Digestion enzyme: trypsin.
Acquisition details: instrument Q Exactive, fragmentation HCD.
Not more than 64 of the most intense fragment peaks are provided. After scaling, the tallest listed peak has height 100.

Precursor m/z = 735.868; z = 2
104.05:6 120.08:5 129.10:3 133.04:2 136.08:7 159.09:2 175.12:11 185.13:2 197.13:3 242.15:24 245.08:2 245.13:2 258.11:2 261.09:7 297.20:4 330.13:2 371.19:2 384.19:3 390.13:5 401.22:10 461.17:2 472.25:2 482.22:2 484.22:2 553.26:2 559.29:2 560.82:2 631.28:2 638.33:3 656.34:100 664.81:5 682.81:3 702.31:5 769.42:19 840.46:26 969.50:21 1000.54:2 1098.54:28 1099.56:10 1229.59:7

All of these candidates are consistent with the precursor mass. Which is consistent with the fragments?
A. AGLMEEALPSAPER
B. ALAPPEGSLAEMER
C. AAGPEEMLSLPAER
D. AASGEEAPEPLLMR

The answer is A, AGLMEEALPSAPER.

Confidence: 99%
Interpreted peaks: 104.05 = imm. M, 175.12 = y1, 185.13 = int AL, 242.15 = b3, 245.13 = int LM, 261.09 = int ME, 330.13 = int EEA, 384.19 = y3-NH3, 390.13 = int MEE, 401.22 = y3, 461.17 = int MEEA, 472.25 = y4, 482.22 = int PSAPE, 484.22 = b5-H2O, 631.28 = b6, 656.34 = y6, 702.31 = b7, 769.42 = y7, 840.46 = y8, 969.50 = y9, 1098.54 = y10, 1229.59 = y11